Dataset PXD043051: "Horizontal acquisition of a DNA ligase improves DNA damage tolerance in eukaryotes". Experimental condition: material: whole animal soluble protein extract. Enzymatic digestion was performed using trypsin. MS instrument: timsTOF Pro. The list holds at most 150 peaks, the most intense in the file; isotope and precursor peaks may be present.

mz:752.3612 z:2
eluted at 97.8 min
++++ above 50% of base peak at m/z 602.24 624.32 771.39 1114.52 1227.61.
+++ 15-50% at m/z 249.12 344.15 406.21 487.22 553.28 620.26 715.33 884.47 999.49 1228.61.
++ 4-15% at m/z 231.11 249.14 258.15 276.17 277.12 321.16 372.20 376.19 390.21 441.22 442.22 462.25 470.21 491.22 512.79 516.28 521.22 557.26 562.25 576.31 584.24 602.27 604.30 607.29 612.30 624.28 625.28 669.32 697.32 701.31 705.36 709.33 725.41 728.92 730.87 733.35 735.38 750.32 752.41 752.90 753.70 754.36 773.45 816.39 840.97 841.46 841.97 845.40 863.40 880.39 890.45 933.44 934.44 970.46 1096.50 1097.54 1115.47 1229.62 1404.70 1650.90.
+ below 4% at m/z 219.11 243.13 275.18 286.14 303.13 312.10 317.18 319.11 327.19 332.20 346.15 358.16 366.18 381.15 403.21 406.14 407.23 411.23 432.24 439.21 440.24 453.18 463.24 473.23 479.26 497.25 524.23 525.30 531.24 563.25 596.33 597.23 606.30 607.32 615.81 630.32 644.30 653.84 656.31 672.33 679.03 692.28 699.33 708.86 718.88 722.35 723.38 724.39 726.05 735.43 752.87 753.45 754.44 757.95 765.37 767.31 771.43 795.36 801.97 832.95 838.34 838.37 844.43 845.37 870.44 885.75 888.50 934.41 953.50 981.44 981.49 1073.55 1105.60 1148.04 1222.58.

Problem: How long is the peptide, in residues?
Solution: Residues: 12.

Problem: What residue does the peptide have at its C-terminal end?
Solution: Lysine (K)

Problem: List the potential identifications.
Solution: EFLDDLFAFMQK - 99%

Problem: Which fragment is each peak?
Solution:
| m/z | ion |
|---|---|
| 771.39 | y6 |
| 1114.52 | y9 |
| 624.32 | y5 |
| 1227.61 | y10 |
| 602.24 | b5-H2O |
| 999.49 | y8 |
| 553.28 | y4 |
| 884.47 | y7 |
| 406.21 | y3 |
| 715.33 | b6-H2O |
| 249.12 | a2 |
| 344.15 | internal LDD |
| 1228.61 | y10 isotope |
| 487.22 | b4-H2O |
| 620.26 | b5 |
| 733.35 | b6 |
| 277.12 | b2 |
| 258.15 | y2-NH3 |
| 491.22 | internal FLDD |
| 933.44 | b8-H2O |
| 1096.50 | y9-H2O |
| 1229.62 | y10 2nd isotope |
| 376.19 | internal FLD |
| 934.44 | b8-H2O isotope |
| 372.20 | b3-H2O |
| 754.36 | y6-NH3 |
| 607.29 | y5-NH3 |
| 390.21 | b3 |
| 366.18 | internal FAF |
| 981.49 | y8-H2O |
| 219.11 | internal FA |
| 332.20 | internal LFA |

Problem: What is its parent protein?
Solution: Uncharacterized protein (EDS130_LOCUS11124, A0A814BDG3, Adineta ricciae), residues 259 to 270; number of other genes with the same peptide: 15.